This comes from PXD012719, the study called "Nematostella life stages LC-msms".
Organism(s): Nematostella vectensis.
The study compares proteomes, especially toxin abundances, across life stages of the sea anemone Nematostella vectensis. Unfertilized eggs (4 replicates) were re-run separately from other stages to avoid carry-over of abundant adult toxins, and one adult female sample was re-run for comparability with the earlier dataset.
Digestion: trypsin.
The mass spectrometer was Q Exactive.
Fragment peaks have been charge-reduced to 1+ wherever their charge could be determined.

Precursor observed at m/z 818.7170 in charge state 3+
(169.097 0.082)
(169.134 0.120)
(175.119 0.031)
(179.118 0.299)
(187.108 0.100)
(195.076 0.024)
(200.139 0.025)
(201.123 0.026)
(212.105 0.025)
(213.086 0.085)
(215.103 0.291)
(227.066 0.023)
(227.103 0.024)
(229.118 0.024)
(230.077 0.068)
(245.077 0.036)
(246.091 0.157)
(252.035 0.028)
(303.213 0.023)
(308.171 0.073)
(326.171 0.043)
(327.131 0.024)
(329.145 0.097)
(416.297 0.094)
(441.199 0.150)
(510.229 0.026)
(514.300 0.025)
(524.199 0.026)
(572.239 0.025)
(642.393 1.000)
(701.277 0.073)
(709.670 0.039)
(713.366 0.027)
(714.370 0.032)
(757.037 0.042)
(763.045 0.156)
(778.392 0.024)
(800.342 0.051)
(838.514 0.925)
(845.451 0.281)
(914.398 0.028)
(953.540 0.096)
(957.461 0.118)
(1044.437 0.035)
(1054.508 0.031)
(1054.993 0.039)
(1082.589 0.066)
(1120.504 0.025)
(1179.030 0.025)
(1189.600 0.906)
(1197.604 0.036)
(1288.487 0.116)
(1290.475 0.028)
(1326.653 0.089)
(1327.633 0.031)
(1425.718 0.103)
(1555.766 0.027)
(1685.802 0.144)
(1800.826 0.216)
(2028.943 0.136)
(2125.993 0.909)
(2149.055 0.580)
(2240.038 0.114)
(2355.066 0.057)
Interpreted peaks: a2 = 187.108 | y3-17^2 = 200.139 | int DL-28 = 201.123 | int NP = 212.105 | int PD = 213.086 | b2 = 215.103 | int ED-18 = 227.066 | int PE = 227.103 | int DL = 229.118 | int DN = 230.077 | int ED = 245.077 | y2 = 303.213 | int PDL = 326.171 | int DNP = 327.131 | b3 = 329.145 | y3 = 416.297 | int PDLD = 441.199 | b5-17 = 524.199 | int PDLDM = 572.239 | y5 = 642.393 | int PDLDME = 701.277 | y12^2 = 713.366 | y7 = 838.514 | y8 = 953.540 | y16^2 = 957.461 | y18-17^2 = 1054.993 | y9 = 1082.589 | y10 = 1197.604 | y11 = 1326.653 | y12 = 1425.718 | y14 = 1685.802 | y15 = 1800.826 | y17 = 2028.943 | y18 = 2125.993 | y19 = 2240.038 | y20 = 2355.066
Call: VDNPDLDMEVEDEDPVPEIRK (confident)
Modifications: none | Formula: C103H164N26O41S | Theoretical neutral mass: 2453.1268 Da | Precursor error: +1.0 ppm | Matched intensity: 62% | Bonds covered: 16 of 20 | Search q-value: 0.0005 | Protein match: vesicle-fusing ATPase (NEMVEDRAFT_v1g190325, A7SJ61) | Position in protein: 709-729 | Protein's organism: Nematostella vectensis | Order not shown by the fragments: M8-E9, P15-V16, P17-E18, R20-K21